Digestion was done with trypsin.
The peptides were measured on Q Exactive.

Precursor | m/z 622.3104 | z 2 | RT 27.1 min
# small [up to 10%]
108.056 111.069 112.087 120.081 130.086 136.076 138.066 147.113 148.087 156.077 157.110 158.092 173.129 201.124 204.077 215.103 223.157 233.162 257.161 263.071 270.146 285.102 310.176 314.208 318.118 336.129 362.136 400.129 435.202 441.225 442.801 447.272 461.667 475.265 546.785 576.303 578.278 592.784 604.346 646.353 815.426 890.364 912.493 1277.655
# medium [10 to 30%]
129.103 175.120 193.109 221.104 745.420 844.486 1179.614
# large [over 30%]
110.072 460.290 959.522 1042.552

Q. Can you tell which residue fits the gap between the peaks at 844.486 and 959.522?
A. Gap 115.036: aspartate (D), residue mass 115.027.

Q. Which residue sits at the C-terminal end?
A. Residue: arginine (R).

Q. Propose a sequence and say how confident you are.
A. HM[Oxidation]DVVADSVVR
P(correct): 99%

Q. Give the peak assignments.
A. imm. H 110.072; imm. R-NH3 112.087; y1-H2O 157.110; y1-NH3 158.092; y1 175.120; int(DV) 215.103; b2-CH4SO 221.104; y2-NH3 257.161; int(M[Oxidation]D) 263.071; b2 285.102; b3-CH4SO 336.129; int(M[Oxidation]DV) 362.136; b3 400.129; b4-CH4SO 435.202; y4 460.290; y6 646.353; y7 745.420; y8 844.486; y9 959.522; y10-CH4SO 1042.552